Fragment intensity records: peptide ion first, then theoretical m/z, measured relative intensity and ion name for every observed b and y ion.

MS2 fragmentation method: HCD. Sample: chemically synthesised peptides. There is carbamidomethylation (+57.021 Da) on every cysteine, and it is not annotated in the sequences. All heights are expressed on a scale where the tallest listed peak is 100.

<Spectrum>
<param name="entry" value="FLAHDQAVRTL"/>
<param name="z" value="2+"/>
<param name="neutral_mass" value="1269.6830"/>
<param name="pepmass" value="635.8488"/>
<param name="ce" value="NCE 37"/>
<mz_values>1123.622 1010.538 939.501 882.447 802.442 783.378 712.341 687.415 584.283 570.301 562.315 559.356 519.778 505.773 488.319 470.254 469.256 389.251 332.197 261.160 132.102</mz_values>
<intensity_values>4 54 38 2 100 4 3 62 5 3 8 18 3 24 8 64 4 11 2 27 1</intensity_values>
<ion>"y10" "y9" "y8" "b8" "y7" "b7" "b6" "y6" "b5" "b10++" "y10++" "y5" "b9++" "y9++" "y4" "y8++" "b4" "y3" "b3" "b2" "y1"</ion>
</Spectrum>

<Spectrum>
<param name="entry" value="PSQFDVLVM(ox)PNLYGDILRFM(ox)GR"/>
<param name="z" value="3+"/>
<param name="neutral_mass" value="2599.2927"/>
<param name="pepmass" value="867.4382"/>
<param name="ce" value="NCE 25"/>
<mz_values>1252.127 1208.611 1144.582 1071.048 1033.502 1013.534 964.000 907.458 886.467 857.924 787.398 784.406 674.314 575.246 460.219 454.760 313.151 185.092 175.119</mz_values>
<intensity_values>16 17 55 70 14 64 98 94 23 100 25 78 33 52 26 8 46 13 14</intensity_values>
<ion>"y21++" "y20++" "y19++" "y18++" "b9" "y17++" "y16++" "y15++" "b8" "y14++" "b7" "y13++" "b6" "b5" "b4" "y7++" "b3" "b2" "y1"</ion>
</Spectrum>

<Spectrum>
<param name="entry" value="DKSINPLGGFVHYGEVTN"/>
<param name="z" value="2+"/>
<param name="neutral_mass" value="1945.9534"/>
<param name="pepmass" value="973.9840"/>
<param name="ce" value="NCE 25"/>
<mz_values>1503.723 1428.727 1389.680 1292.627 1265.664 1179.543 1128.605 1122.521 1065.500 1029.536 918.432 916.471 907.957 882.468 857.433 852.423 825.446 819.363 807.899 768.425 752.365 743.378 714.867 695.344 682.304 655.341 633.336 558.288 519.241 444.245 333.177 331.161 244.129 234.108 133.061</mz_values>
<intensity_values>7 5 31 2 12 20 16 9 5 5 9 23 77 4 100 4 10 27 55 19 3 3 10 2 14 3 5 30 6 19 5 11 14 15 3</intensity_values>
<ion>"y14" "b13" "y13" "y12" "b12" "y11" "b11" "y10" "y9" "b10" "y8" "y17++" "b17++" "b9" "b16++" "y16++" "b8" "y7" "b15++" "b7" "y14++" "b14++" "b13++" "y13++" "y6" "b6" "b12++" "b5" "y5" "b4" "y3" "b3" "b2" "y2" "y1"</ion>
</Spectrum>

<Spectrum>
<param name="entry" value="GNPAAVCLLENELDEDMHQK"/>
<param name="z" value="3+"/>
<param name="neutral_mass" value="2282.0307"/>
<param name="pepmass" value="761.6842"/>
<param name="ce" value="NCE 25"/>
<mz_values>1387.579 1056.490 1015.451 1007.964 972.445 936.927 902.367 887.393 807.377 750.835 694.293 658.298 510.267 411.199 394.174 340.162 275.171 269.124 172.072 147.113</mz_values>
<intensity_values>6 97 15 28 100 77 8 82 19 15 5 4 6 6 31 7 3 7 27 8</intensity_values>
<ion>"y11" "y18++" "y8" "y17++" "y16++" "y15++" "y7" "y14++" "y13++" "y12++" "y11++" "y5" "b6" "b5" "y6++" "b4" "y2" "b3" "b2" "y1"</ion>
</Spectrum>

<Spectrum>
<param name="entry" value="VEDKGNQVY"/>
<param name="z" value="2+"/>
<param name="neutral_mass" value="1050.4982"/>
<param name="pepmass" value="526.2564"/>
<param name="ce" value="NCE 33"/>
<mz_values>952.437 870.432 823.394 771.363 643.305 580.273 529.262 435.719 386.185 344.145 322.156 281.150 229.118 182.081</mz_values>
<intensity_values>11 11 28 100 24 4 6 6 23 6 4 12 38 83</intensity_values>
<ion>"y8" "b8" "y7" "b7" "b6" "y5" "b5" "b8++" "b7++" "b3" "b6++" "y2" "b2" "y1"</ion>
</Spectrum>